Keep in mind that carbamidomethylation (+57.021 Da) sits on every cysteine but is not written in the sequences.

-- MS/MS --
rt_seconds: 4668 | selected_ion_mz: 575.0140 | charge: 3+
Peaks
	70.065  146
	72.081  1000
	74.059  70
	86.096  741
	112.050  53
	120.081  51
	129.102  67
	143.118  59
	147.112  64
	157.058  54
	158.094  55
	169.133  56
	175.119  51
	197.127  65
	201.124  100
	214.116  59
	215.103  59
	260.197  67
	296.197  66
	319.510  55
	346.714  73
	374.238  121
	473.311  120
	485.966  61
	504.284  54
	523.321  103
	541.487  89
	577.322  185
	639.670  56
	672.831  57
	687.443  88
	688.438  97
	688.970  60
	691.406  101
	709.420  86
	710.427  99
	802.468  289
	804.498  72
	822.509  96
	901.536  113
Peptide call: VPVINVSLVDLTVNLK
Confidence in the match: confident
Elemental formula: C79H139N19O23; Calculated monoisotopic mass: 1722.0291 Da; Mass error: -5.2 ppm; Protein's organism: Pseudomonas taiwanensis; Neutral mass: 1722.020 Da; Residues whose order the peaks leave open: V1-P2, I4-N5, V6-S7, L11-T12
Identified fragments:
m/z 147.112: y1
m/z 74.059: y1 2+
m/z 260.197: y2
m/z 374.238: y3
m/z 473.311: y4
m/z 687.443: y6
m/z 802.468: y7
m/z 901.536: y8
m/z 197.127: b2
m/z 296.197: b3
m/z 523.321: b5
m/z 709.420: b7
m/z 822.509: b8
m/z 129.102: y1-H2O
m/z 691.406: b7-H2O
m/z 804.498: b8-H2O
m/z 169.133: a2
m/z 201.124: int(SL)
m/z 215.103: int(VD)
m/z 70.065: Imm-P
m/z 72.081: Imm-V
m/z 86.096: Imm-L/I

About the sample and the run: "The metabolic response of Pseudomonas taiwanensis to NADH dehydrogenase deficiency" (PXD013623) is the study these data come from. The sample was prepared from Pseudomonas taiwanensis. Conditions of this sample: strain: VLB120; material: cells. For digestion, trypsin was used. MS instrument: 6550 iFunnel Q-TOF LC/MS.